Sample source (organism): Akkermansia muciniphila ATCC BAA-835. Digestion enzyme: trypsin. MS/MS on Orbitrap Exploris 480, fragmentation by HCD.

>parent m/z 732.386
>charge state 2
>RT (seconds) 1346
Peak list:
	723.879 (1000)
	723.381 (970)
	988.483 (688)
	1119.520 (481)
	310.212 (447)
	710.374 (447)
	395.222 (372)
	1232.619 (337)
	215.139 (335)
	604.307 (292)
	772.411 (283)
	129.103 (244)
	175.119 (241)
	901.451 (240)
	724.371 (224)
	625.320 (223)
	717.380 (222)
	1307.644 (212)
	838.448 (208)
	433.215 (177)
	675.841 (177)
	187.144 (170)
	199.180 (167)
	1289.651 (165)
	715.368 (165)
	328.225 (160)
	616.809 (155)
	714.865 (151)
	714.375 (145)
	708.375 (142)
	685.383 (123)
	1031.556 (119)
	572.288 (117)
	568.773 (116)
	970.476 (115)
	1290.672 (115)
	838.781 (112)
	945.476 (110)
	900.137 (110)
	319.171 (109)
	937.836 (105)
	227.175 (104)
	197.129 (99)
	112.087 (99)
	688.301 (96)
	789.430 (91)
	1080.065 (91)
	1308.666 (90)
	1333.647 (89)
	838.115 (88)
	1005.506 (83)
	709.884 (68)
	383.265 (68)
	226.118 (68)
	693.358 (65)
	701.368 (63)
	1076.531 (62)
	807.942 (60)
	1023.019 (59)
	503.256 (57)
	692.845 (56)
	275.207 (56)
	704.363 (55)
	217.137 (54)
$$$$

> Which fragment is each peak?
175.12	y1 +R
319.17	y3 +SG
433.22	y4 +N
789.43	y7 +SLR
395.22	y7^2+
1005.51	y9 +SE
503.26	y9^2+
568.77	y10^2+ +M
625.32	y11^2+ +L
675.84	y12^2+ +T
215.14	b2 +LT
328.23	b3 +L
1031.56	b9
1232.62	b11 +NS
616.81	b11^2+
1289.65	b12 +G
572.29	y5-NH3
685.38	y6-NH3
772.41	y7-NH3
901.45	y8-NH3
988.48	y9-NH3
1119.52	y10-NH3
1333.65	y12-NH3
197.13	b2-H2O
310.21	b3-H2O
187.14	a2
723.38	prec-H2O^2+
723.88	prec-NH3^2+
112.09	imm. R-NH3

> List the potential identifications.
* LTLMSESLRNSGR: 99%

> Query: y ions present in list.
y1, y3, y4, y7, y9, y10, y11 and y12.

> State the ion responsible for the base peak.
What appears at m/z 723.879 is prec-NH3^2+, namely the whole peptide after loss of ammonia.

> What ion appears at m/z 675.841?
The annotation at m/z 675.841 is y12^2+, which stands for the last 12 residues (TLMSESLRNSGR), charge 2+.